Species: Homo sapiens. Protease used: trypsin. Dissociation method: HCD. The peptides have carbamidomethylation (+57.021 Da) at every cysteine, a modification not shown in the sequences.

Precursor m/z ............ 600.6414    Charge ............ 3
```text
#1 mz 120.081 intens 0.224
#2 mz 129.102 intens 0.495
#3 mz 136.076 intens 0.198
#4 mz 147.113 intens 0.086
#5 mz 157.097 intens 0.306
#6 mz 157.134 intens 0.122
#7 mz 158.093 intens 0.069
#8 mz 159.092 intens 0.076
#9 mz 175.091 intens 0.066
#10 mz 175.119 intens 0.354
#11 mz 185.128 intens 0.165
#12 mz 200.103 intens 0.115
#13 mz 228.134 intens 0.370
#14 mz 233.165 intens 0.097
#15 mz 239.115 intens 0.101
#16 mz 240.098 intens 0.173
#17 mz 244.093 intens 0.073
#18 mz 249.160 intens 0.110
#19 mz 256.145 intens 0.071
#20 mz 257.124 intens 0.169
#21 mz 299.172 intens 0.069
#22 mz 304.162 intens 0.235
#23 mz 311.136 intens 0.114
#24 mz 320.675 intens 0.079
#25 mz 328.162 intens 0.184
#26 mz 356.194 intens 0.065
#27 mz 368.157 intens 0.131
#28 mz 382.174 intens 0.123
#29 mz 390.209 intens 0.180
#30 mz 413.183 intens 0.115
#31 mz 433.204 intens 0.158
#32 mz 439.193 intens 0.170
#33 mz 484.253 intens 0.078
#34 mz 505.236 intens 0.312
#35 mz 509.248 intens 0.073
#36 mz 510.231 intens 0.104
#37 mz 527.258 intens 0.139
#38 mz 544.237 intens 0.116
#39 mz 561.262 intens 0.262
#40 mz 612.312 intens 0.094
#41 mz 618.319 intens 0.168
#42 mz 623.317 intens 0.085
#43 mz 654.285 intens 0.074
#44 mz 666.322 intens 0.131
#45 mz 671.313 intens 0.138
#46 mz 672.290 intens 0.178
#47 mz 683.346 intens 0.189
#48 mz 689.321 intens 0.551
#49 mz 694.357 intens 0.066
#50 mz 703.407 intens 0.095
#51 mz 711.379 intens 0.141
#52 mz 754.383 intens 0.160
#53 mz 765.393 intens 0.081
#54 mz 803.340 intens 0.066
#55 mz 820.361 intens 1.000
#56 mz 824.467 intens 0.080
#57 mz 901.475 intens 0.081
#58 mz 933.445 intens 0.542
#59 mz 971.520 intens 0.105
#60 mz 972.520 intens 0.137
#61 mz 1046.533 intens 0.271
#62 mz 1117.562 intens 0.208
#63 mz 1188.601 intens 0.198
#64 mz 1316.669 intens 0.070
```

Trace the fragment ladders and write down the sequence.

The precursor ion (m/z 600.6414, charge 3+) has a neutral mass of 1798.902 Da.

Reading the y ions from the C-terminus, with water plus a proton (19.018) as the start:
y1 175.119: +156.101 = R
y2 304.162: +129.043 = E
y3 433.204: +129.042 = E
y4 561.262: +128.058 = Q
y5 689.321: +128.059 = Q
y6 820.361: +131.040 = M
y7 933.445: +113.084 = L/I
y8 1046.533: +113.088 = L/I
y9 1117.562: +71.029 = A
y10 1188.601: +71.039 = A
y11 1316.669: +128.068 = Q
Intact peptide (MH+) less the final y ion: 483.24 = a gap that this step does not resolve

With a proton (1.007) as the starting point, the b ladder from the N-terminus reads:
b? 157.097: +156.090 = tentatively R, or G + V, order unknown
b? 228.134: +71.037 = A
b? 356.194: +128.060 = Q
b? 484.253: +128.059 = Q
b? 612.312: +128.059 = Q
b? 683.346: +71.034 = A
b? 754.383: +71.037 = A

Result: <gap 156.090>AQQQAALLMQQEER, incomplete where a mass is shown. I and L are not distinguished.

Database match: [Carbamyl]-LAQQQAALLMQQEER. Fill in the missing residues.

- [Carbamyl]-L: calculated 156.090, observed 156.090
Whole peptide: calculated 1798.900 Da, measured 1798.902.

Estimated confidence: 0.99
Interpreted peaks: 175.119 y1, 304.162 y2, 433.204 y3, 561.262 y4, 689.321 y5, 820.361 y6, 933.445 y7, 1046.533 y8, 1117.562 y9, 1188.601 y10, 1316.669 y11, 157.097 b1, 228.134 b2, 356.194 b3, 484.253 b4, 612.312 b5, 683.346 b6, 754.383 b7, 158.093 y1-NH3, 544.237 y4-NH3, 671.313 y5-H2O, 672.290 y5-NH3, 803.340 y6-NH3, 666.322 b6-NH3, 129.102 a1, 157.134 internal-AL-CO, 185.128 internal-AL, 200.103 internal-AQ, 257.124 internal-QQ, 328.162 internal-AQQ